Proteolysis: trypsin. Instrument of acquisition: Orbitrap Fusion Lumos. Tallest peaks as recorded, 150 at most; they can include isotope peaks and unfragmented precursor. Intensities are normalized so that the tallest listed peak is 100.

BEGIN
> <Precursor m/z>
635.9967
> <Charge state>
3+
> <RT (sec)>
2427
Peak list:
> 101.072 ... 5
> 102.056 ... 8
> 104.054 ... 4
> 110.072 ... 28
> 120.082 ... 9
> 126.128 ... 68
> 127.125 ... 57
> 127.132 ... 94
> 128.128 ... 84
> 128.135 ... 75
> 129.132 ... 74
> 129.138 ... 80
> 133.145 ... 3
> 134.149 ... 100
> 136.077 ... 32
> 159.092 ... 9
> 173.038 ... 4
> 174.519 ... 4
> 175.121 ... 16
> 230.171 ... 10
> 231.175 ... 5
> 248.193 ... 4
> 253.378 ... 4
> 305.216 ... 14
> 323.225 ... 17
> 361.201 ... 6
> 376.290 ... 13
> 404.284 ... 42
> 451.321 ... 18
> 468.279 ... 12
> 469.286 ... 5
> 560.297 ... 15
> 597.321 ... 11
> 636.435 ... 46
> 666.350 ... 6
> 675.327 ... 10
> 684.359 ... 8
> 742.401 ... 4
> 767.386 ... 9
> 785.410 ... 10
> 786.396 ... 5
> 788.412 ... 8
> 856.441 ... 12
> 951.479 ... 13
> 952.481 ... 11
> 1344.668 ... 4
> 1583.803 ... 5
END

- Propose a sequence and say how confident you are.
  [+304.2071]-YESTAVYLDTHFR (99%)

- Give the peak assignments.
  175.12,y1 +R
560.30,y4 +THF
675.33,y5 +D
788.41,y6 +L
951.48,y7 +Y
468.28,b1 +[+304.2071]-Y
597.32,b2 +E
684.36,b3 +S
785.41,b4 +T
856.44,b5 +A
666.35,b3-18
767.39,b4-18
102.06,imm(E)
110.07,imm(H)
120.08,imm(F)
136.08,imm(Y)
305.22,cleaved tag
126.13,tag reporter
127.13,tag reporter
127.13,tag reporter
128.13,tag reporter
128.14,tag reporter
129.13,tag reporter
129.14,tag reporter
133.15,tag reporter
134.15,tag reporter
469.29,b1+i
952.48,y7+i

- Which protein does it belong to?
  NFX1-type zinc finger-containing protein 1 (Znfx1, Q8R151), residues 355 to 367.